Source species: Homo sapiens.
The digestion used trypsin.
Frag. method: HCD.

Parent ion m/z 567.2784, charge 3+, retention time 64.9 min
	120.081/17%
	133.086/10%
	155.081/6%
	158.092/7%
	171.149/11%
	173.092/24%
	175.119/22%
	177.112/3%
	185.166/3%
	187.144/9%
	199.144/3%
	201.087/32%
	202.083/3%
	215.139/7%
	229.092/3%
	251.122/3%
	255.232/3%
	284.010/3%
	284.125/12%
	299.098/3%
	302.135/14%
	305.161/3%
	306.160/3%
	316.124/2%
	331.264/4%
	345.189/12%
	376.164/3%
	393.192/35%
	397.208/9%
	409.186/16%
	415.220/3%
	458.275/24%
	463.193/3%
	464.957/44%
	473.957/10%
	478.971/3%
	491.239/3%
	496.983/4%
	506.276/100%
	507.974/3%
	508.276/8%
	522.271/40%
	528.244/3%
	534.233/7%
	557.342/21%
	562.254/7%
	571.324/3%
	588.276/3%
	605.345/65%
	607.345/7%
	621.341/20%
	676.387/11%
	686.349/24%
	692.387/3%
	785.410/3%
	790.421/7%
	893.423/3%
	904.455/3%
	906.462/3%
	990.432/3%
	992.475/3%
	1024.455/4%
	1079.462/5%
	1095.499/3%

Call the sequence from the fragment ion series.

A neutral mass of 1698.813 Da follows from the precursor at m/z 567.2784 with charge 3+.

The y series is read from the C-terminus and starts from water plus a proton (19.018):
y1 175.119: +156.101 = R
y2 306.160: +131.041 = M
y3 393.192: +87.032 = S
y4 506.276: +113.084 = L/I
y5 605.345: +99.069 = V
y6 676.387: +71.042 = A
y7 790.421: +114.034 = N
The gap from the last y ion to the whole peptide (MH+) is 909.40, which corresponds to residues left unassigned

b ions: N-terminus first, starting mass one proton (1.007):
b2 201.087: +200.080 = a gap that may be A + E (this step gives no order)
b3 302.135: +101.048 = T
b4 415.220: +113.085 = L/I
b5 562.254: +147.034 = M(+15.99)

From b 562.254, y 790.421 and the neutral mass: 348.15 = residues left unassigned

Combined: [gap 200.080]TLM(+15.99)[gap 348.15]NAVLSMR. These steps give only the mass of each gap. Any L could be I.

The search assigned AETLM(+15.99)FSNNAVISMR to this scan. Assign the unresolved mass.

200.080: AE, 200.080 by calculation
348.15: FSN, 348.143 by calculation
The whole peptide comes to 1698.807 Da, against 1698.813 measured.

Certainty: almost certain, 99%
Fragment annotation: 120.081 is F immonium; 158.092 is y1-NH3; 173.092 is a2; 175.119 is y1; 187.144 is internal-TL-CO; 201.087 is b2; 202.083 is internal-SN; 215.139 is internal-TL; 229.092 is internal-NN; 284.125 is b3-H2O; 302.135 is b3; 306.160 is y2; 316.124 is internal-SNN; 376.164 is y3-NH3; 393.192 is y3; 397.208 is b4-H2O; 415.220 is b4; 463.193 is internal-FSNN; 506.276 is y4; 562.254 is b5; 605.345 is y5; 676.387 is y6; 790.421 is y7